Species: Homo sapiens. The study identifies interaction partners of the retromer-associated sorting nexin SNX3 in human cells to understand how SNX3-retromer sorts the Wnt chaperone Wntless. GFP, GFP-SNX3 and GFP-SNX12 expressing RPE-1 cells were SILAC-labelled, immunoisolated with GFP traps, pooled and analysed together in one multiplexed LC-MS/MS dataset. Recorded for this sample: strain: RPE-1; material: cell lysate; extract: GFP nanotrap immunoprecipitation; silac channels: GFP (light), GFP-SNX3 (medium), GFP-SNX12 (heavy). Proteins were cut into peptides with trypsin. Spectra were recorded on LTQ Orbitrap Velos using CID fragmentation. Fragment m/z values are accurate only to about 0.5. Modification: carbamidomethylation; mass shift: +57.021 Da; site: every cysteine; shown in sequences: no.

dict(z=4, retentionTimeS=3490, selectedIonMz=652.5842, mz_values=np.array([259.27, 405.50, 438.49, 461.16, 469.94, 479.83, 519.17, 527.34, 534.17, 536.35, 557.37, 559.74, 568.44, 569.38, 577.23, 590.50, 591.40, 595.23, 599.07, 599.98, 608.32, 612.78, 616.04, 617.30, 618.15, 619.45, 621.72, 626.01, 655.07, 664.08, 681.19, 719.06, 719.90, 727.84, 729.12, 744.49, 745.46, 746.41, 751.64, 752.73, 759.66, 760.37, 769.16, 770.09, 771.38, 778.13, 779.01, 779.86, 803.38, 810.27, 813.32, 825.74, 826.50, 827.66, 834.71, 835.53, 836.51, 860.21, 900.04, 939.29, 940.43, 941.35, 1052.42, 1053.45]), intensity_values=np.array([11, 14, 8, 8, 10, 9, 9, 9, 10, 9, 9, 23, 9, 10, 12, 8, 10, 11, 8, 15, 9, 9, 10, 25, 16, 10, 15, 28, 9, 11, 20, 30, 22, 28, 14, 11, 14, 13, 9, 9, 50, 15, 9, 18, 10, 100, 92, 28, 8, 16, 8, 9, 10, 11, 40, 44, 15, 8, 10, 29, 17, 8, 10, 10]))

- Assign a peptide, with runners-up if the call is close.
    LR[Label:13C(6)]EEM[Oxidation]EEITQQQLVHDK[Label:2H(4)]YCK[Label:2H(4)] (confidence 0.99)

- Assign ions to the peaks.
  534.17 b4; 577.23 b9++; 599.98 y9++ or y14+++; 664.08 y10++ or b5-NH3; 681.19 b5; 727.84 y11++; 778.13 y18+++ or y12++; 810.27 b6; 834.71 y13++; 939.29 b7; 940.43 b7 M+1; 1052.42 b8

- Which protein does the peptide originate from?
  Serine/threonine-protein kinase mTOR (MTOR, P42345), residues 282 to 301.

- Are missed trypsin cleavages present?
  No missed sites.

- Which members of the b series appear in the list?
  b4, b5, b6, b7, b8 and b9.

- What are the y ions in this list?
  y11 and y13.